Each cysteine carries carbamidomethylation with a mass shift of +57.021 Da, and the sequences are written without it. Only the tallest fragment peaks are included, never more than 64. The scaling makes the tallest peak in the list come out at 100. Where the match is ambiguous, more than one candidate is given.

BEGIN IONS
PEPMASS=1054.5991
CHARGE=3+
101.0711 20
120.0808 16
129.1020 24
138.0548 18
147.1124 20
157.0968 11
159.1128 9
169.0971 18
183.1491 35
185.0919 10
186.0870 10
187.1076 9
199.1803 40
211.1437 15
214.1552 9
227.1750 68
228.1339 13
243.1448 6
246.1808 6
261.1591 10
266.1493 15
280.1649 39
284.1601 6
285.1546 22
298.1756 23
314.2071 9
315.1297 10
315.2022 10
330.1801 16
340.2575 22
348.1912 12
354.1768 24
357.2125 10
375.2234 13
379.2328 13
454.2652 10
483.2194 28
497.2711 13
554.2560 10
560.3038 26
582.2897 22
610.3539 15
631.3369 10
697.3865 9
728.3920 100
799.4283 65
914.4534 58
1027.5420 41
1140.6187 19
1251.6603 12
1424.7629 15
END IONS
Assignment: LLLFSPSVVNLGTPLSVGVQLLDAPAGQEVK (90%)
Modifications: none
Elemental formula: C145H241N35O43
Calculated monoisotopic mass: 3160.7748 Da
Mass error: +0.2 ppm
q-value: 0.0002
Measured neutral mass: 3160.775 Da
Residues the ladder does not order: F4-V17, G18-Q20, G27-Q28
Fragment assignments: 728.3920 = y7 | 227.1750 = b2 | 799.4283 = y8 | 914.4534 = y9 | 1027.5420 = y10 | 199.1803 = a2 | 280.1649 = int(PLS-18) | 183.1491 = int(PL-28) | 483.2194 = int(PAGQE) | 560.3038 = y5 | 354.1768 = int(PAGQ) | 129.1020 = y1-18 | 298.1756 = int(PLS) | 285.1546 = int(NLG) | 340.2575 = b3 | 582.2897 = int(PAGQEV) | 101.0711 = immonium Q | 147.1124 = y1 | 1140.6187 = y11 | 169.0971 = int(AP) | 330.1801 = int(LFS-18) | 120.0808 = immonium F | 1424.7629 = y14 | 610.3539 = int(PSVVNL) | 266.1493 = int(PSV-18) | 211.1437 = int(PL) | 375.2234 = y3 | 228.1339 = int(NL) | 497.2711 = int(PSVVN) | 1251.6603 = y12-17 | 348.1912 = int(LFS) | 157.0968 = int(VG) | 454.2652 = int(PLSVG) | 357.2125 = y3-18 | 261.1591 = int(LF) | 186.0870 = int(GQ) | 185.0919 = int(SP) | 631.3369 = y6 | 315.1297 = int(GQE) | 187.1076 = int(SV) | 159.1128 = int(SV-28) | 246.1808 = y2 | 284.1601 = int(PSV)

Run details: The sample derives from Rattus norvegicus. Recorded for this sample: method: nanoLC-MS/MS, data-dependent acquisition, label-free. The proteins underwent trypsin digestion.